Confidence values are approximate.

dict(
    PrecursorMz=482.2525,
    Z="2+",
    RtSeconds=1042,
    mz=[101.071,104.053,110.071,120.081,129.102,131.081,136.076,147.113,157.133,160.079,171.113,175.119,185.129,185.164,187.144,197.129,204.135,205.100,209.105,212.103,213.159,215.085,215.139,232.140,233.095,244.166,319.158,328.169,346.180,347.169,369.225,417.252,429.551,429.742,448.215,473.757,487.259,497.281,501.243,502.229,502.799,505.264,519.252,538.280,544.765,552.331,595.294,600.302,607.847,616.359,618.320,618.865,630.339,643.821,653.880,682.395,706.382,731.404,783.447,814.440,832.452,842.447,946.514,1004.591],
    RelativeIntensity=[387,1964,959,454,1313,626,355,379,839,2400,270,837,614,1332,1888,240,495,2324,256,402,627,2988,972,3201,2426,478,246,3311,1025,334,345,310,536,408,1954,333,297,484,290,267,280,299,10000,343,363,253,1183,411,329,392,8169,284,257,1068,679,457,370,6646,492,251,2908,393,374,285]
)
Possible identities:
* MTLVATDGR (99%)
Precursor error: +5.1 ppm
Explained intensity: 72%
Cleavages seen: 8 of 8
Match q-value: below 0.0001
Protein match: Beta sliding clamp (Amuc_0816, B2UQB4)
Residues: 166-174
Order not fixed by the main ion series: none
Annotation:
m/z 104.053: Imm-M
m/z 171.113: internal VA
m/z 175.119: y1
m/z 185.164: internal LV-CO
m/z 187.144: internal TL-CO
m/z 197.129: internal TL-H2O
m/z 205.100: a2
m/z 213.159: internal LV
m/z 215.085: b2-H2O
m/z 215.139: internal TL
m/z 232.140: y2
m/z 233.095: b2
m/z 328.169: b3-H2O
m/z 346.180: b3
m/z 347.169: y3
m/z 448.215: y4
m/z 501.243: y5-H2O
m/z 502.229: y5-NH3
m/z 519.252: y5
m/z 618.320: y6
m/z 731.404: y7
m/z 814.440: y8-H2O
m/z 832.452: y8
Apparently also in the isolation window: LAAIEYTGKGAPPR, charge 3, m/z 481.94; its peaks: b2 185.129, y3 369.225, y5 497.281, y7 682.395, y8 783.447, y9 946.514

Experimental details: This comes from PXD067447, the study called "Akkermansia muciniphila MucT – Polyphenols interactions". The sample was obtained from Akkermansia muciniphila ATCC BAA-835. Peptides were produced with trypsin as the protease. Measured on Orbitrap Exploris 480 (HCD).